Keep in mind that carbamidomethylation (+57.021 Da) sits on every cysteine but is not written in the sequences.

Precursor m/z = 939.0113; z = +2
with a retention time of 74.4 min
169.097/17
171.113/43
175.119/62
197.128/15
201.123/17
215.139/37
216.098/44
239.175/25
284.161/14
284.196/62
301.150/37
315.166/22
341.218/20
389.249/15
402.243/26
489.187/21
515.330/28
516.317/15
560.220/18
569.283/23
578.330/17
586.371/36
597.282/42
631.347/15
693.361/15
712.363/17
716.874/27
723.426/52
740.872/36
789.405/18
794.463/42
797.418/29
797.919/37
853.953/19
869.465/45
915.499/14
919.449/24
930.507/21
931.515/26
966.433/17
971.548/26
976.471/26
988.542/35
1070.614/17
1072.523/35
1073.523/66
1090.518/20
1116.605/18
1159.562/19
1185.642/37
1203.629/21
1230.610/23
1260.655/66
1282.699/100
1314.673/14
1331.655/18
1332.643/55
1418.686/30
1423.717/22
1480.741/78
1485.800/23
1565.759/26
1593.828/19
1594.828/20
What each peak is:
mz,ion
175.119,y1 +R
402.243,y3 +NL
515.330,y4 +L
586.371,y5 +A
723.426,y6 +H
794.463,y7 +A
931.515,y8 +H
988.542,y9 +G
1116.605,y10 +Q
1203.629,y11 +S
1260.655,y12 +G
1423.717,y13 +Y
712.363,y13++
1480.741,y14 +G
740.872,y14++
1593.828,y15 +L
797.418,y15++
853.953,y16++ +I
171.113,b2 +VA
284.196,b3 +I
569.283,b12-NH3++
216.098,internal SQ
341.218,internal LNL
797.919,y15++ M+1
1594.828,y15 M+1
Best match: VAILGYGSQGHAHALNLR [99%]
Calculated mass: 1876.0068 Da; Precursor mass error: +0.7 ppm; Bonds covered: 15 of 17; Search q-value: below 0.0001; From protein: Ketol-acid reductoisomerase (NADP(+)) (ilvC, Q5LTP7); Position in protein: 19-36; Measured neutral mass: 1876.008 Da; Order taken from the database: V1-A2, N16-L17

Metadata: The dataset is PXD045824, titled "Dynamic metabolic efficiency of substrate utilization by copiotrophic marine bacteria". Species listed for the study: Alteromonas macleodii and Ruegeria pomeroyi DSS-3. Conditions of this sample: strain: DSS-3; material: cells; medium: glucose + acetate. Proteins were cut into peptides with trypsin. Instrument of acquisition: Orbitrap Fusion.